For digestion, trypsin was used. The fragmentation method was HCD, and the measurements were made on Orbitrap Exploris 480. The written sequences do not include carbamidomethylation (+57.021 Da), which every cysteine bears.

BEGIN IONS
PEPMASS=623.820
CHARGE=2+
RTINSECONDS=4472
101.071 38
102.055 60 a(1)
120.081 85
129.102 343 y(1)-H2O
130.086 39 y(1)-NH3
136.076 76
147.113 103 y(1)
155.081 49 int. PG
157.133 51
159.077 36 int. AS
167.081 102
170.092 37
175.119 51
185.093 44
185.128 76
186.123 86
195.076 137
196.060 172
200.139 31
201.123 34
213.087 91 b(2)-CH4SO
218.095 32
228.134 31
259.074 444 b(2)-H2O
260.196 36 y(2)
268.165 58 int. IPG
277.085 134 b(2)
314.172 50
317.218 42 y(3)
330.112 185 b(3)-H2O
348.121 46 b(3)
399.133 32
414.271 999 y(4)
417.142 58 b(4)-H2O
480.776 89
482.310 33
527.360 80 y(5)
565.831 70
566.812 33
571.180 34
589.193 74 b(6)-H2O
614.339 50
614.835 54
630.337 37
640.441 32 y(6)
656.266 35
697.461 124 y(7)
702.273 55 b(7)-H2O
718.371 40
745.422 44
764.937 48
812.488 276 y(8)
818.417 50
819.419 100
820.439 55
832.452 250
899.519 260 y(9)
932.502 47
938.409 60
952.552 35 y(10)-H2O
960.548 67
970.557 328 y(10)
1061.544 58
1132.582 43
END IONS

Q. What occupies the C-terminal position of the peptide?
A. Residue: lysine (K).

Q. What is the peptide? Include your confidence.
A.
- EM[Oxidation]ASN[Deamidated]GLIPGIK | 99%